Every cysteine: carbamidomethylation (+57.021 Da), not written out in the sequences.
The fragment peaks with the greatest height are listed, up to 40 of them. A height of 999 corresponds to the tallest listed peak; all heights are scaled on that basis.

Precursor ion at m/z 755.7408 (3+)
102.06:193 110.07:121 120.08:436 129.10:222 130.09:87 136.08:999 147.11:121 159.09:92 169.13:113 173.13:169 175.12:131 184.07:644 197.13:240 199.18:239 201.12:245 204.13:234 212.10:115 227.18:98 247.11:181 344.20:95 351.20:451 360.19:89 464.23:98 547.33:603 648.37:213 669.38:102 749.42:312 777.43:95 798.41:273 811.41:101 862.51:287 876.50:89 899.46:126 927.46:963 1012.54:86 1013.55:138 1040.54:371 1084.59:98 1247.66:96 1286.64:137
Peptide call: IRDVNAEEIYTVLTTPVFGK
Probability correct: 99%
Other candidates: none close
PTMs: none | Monoisotopic mass: 2264.2052 Da | Share of listed intensity explained: 76% | From protein: Cytochrome P450 51 (NCU02624, Q7SDI6) | Location: 113-132 | Species: Neurospora crassa | Precursor neutral mass: 2264.201 Da
Interpreted peaks:
102.06 193 Imm-E
110.07 121 ?
120.08 436 Imm-F
129.10 222 y1-H2O
130.09 87 y1-NH3
136.08 999 Imm-Y
147.11 121 y1
159.09 92 ?
169.13 113 int. PV-CO
173.13 169 int. TV-CO
175.12 131 ?
184.07 644 ?
197.13 240 int. PV
199.18 239 ?
201.12 245 int. TV
204.13 234 y2
212.10 115 ?
227.18 98 ?
247.11 181 ?
344.20 95 int. PVF
351.20 451 y3
360.19 89 ?
464.23 98 b8^2+
547.33 603 y5
648.37 213 y6
669.38 102 b6
749.42 312 y7
777.43 95 ?
798.41 273 b7
811.41 101 ?
862.51 287 y8
876.50 89 ?
899.46 126 a8
927.46 963 b8
1012.54 86 a9
1013.55 138 ?
1040.54 371 b9
1084.59 98 ?
1247.66 96 ?
1286.64 137 b11-H2O

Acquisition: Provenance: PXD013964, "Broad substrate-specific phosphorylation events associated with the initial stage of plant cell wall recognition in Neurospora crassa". organism=Neurospora crassa. Sample details: strain: FGSC 2489; genotype: wild type; medium: Vogel's salts, pre-grown on 2% sucrose; treatment: D-xylose; dose: 2 mM; time: 2 minute. Digestion of the proteins employed trypsin. Instrument | Q Exactive.